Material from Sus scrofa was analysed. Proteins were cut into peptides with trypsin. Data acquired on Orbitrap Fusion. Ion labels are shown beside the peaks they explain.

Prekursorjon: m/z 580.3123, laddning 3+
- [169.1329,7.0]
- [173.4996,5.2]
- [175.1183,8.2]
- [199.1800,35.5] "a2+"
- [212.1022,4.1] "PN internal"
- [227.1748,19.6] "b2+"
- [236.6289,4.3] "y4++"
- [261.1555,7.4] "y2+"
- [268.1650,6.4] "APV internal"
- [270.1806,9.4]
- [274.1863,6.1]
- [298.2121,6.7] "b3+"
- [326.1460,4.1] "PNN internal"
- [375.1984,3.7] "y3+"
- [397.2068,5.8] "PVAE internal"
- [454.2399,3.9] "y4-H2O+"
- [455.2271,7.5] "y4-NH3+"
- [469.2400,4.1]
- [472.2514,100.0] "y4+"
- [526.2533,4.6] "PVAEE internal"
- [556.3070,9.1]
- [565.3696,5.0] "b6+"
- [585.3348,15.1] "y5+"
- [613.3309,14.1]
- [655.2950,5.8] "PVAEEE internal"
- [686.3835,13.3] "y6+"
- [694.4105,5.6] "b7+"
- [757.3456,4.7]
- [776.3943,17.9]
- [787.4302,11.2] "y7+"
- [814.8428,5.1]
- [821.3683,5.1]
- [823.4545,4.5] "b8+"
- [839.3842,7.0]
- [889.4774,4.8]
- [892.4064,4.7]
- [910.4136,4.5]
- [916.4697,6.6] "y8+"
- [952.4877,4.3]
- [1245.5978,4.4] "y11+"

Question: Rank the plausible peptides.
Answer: LIAPVAEEETTIPNNK, 99%

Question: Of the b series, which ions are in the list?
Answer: b2, b3, b6, b7 and b8.

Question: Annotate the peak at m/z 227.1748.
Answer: The identity of the m/z 227.1748 peak is b2+: the first 2 residues (LI), charge 1+.